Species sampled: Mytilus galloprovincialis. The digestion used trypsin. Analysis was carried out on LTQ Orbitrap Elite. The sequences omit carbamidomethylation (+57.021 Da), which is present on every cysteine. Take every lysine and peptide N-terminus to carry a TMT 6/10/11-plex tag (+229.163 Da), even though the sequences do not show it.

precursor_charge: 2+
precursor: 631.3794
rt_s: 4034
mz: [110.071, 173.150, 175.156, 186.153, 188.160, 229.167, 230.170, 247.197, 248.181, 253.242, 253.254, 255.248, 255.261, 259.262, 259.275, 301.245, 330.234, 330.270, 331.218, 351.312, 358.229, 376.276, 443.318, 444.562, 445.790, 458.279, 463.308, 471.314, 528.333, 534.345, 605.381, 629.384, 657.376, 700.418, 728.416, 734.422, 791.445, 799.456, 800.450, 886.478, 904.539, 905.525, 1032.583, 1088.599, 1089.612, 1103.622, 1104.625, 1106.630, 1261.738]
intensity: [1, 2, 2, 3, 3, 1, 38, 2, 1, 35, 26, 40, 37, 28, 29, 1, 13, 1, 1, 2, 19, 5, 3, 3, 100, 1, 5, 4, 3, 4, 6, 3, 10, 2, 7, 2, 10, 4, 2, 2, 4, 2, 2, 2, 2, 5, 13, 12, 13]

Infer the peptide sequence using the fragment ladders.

The precursor is at m/z 631.3794, its charge is 2+, and its neutral mass is 1260.744 Da.

For the y series, read from the C-terminus and start from water plus a proton (19.018):
y1 376.276: +357.258 = K(+229.16)
y2 463.308: +87.032 = S
y3 534.345: +71.037 = A
y4 605.381: +71.036 = A
y5 734.422: +129.041 = E
y6 791.445: +57.023 = G
y7 904.539: +113.094 = L/I
The last y ion falls 357.21 short of MH+, which corresponds to Q with the terminal +229.16

Here is the b series, read from the N-terminus and starting from a proton (1.007):
b1 358.229: +357.222 = Q with the terminal +229.16
b2 471.314: +113.085 = L/I
b3 528.333: +57.019 = G
b4 657.376: +129.043 = E
b5 728.416: +71.040 = A
b6 799.456: +71.040 = A
b7 886.478: +87.022 = S
From the end of the b ladder to the whole peptide (MH+, less water): 357.26 = K(+229.16)

Result: QIGEAASK, 1260.744 Da (calculated). Telling L from I takes more than these masses.

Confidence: 99%
Annotated peaks: 230.170 = cleaved tag, 330.234 = a1, 358.229 = b1, 376.276 = y1, 443.318 = a2, 463.308 = y2, 471.314 = b2, 528.333 = b3, 534.345 = y3, 605.381 = y4, 629.384 = a4, 657.376 = b4, 700.418 = a5, 728.416 = b5, 734.422 = y5, 791.445 = y6, 799.456 = b6, 886.478 = b7, 904.539 = y7